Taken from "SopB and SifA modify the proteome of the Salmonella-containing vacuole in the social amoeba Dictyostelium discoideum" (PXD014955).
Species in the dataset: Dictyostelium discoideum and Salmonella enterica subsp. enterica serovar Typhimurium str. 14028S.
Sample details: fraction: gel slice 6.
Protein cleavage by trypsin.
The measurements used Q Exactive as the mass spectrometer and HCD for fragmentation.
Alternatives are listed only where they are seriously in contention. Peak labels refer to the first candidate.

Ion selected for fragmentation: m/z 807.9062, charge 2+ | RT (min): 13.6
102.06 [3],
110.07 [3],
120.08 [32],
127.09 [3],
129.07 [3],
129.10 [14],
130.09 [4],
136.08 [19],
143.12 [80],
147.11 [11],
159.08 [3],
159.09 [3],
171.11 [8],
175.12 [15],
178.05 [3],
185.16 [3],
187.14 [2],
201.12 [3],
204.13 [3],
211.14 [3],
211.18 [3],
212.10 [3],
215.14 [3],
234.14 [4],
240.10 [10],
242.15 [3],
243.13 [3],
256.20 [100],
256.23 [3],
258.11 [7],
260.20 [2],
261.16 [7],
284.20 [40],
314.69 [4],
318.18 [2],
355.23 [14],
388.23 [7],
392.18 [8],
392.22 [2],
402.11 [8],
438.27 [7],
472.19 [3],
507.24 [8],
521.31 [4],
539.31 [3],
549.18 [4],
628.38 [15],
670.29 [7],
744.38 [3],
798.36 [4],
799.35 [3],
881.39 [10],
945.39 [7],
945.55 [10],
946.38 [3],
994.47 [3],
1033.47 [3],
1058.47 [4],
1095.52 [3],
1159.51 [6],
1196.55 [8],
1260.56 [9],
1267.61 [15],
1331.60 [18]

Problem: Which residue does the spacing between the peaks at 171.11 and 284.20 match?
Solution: That is a gap of 113.09, so it matches leucine or isoleucine (L/I) (residue mass 113.08).

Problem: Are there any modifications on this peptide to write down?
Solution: Yes, modified as follows: carbamidomethylation on the N-terminus and oxidation on M7.

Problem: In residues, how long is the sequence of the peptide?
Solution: The peptide has 14 residues.

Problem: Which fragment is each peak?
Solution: 147.11 -> y1 +K, 234.14 -> y2 +S, 392.22 -> y4 +GT, 507.24 -> y5 +D, 670.29 -> y6 +Y, 798.36 -> y7 +Q, 945.39 -> y8 +M(ox), 1058.47 -> y9 +L, 1159.51 -> y10 +T, 1260.56 -> y11 +T, 1331.60 -> y12 +A, 171.11 -> b1 +(cam)-L, 284.20 -> b2 +L, 355.23 -> b3 +A, 129.10 -> y1-18, 130.09 -> y1-17, 881.39 -> y8-64, 1095.52 -> y10-64, 1267.61 -> y12-64, 438.27 -> b4-18, 539.31 -> b5-18, 143.12 -> a1, 256.20 -> a2, 159.08 -> int GT, 187.14 -> int TL-28, 215.14 -> int TL, 136.08 -> immonium Y

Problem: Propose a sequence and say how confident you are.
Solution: {"(cam)-LLATTLM(ox)QYDGTSK": "85%"}